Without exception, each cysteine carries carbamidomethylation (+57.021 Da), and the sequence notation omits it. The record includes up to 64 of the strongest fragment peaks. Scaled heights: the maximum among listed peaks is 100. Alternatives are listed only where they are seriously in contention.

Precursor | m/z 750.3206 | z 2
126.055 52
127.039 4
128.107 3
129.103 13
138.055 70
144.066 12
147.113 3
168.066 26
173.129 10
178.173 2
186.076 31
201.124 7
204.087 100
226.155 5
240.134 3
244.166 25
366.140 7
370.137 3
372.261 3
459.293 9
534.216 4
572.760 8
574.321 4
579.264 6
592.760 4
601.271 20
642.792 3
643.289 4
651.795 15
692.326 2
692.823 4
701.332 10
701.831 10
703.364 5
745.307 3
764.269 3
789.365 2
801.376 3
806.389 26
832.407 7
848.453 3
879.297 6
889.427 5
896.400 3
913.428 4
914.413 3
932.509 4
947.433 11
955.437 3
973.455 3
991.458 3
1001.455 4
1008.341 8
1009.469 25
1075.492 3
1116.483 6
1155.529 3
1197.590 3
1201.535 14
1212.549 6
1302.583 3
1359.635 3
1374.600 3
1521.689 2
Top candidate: VTGS[Phospho]QDEEDSKPK (firm, 99%)
Modifications: phosphorylation on S4 | Matched intensity: 29% | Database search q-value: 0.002 | Protein match: Calnexin (Canx, P35564) | Measured neutral mass: 1498.627 Da | Peptide ends: one end was not made by the enzyme
Fragment annotation: 129.10 is y1-H2O, 147.11 is y1, 173.13 is a2, 201.12 is b2, 226.16 is y2-H2O, 240.13 is b3-H2O, 244.17 is y2, 372.26 is y3, 459.29 is y4, 572.76 is y10-H3PO4++, 574.32 is y5, 601.27 is y11-H3PO4++, 651.80 is y12-H3PO4++, 701.33 is prec-H3PO4++, 701.83 is prec-H3PO4++ M+1, 703.36 is y6, 832.41 is y7, 947.43 is y8, 1075.49 is y9, 1201.54 is y11-H3PO4, 1302.58 is y12-H3PO4

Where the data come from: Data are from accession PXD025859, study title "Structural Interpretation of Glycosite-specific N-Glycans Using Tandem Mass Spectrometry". Conditions of this sample: organism: Mus musculus; material: brain; treatment: sialidase. Digestion protease: trypsin. Measured on Orbitrap Fusion Lumos (HCD).